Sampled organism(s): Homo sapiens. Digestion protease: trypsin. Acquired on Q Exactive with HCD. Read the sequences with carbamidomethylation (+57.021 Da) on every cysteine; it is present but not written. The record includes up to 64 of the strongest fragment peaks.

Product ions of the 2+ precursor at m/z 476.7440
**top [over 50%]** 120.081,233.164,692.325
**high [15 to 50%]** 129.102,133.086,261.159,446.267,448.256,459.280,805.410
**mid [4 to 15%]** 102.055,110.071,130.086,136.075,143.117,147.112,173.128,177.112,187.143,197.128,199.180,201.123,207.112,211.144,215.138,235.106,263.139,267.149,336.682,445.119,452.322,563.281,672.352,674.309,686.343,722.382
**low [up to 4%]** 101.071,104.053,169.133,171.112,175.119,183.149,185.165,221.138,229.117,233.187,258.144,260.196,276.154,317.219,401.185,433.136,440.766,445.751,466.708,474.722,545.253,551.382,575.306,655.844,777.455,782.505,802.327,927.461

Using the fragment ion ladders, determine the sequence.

At charge 2+, a precursor m/z of 476.7440 gives a neutral mass of 951.473 Da.

y series, read from the C-terminus, beginning at water plus a proton (19.018):
y1 147.112: +128.094 = K
y2 260.196: +113.084 = L/I
y3 317.219: +57.023 = G
y4 448.256: +131.037 = M
y5 563.281: +115.025 = D
y6 692.325: +129.044 = E
y7 805.410: +113.085 = L/I
Final y -> MH+: 147.07 = F

This spectrum was matched to FLEDMGLK, which has a computed mass of 951.474 Da. Caveat: nothing in these steps tells L from I.

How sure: 0.99
Peaks accounted for:
102.055 immonium E
104.053 immonium M
120.081 immonium F
129.102 y1-H2O
130.086 y1-NH3
143.117 internal-GL-CO
147.112 y1
171.112 internal-GL
233.164 a2
260.196 y2
261.159 b2
317.219 y3
433.136 internal-EDMG
448.256 y4
563.281 y5
674.309 y6-H2O
692.325 y6
805.410 y7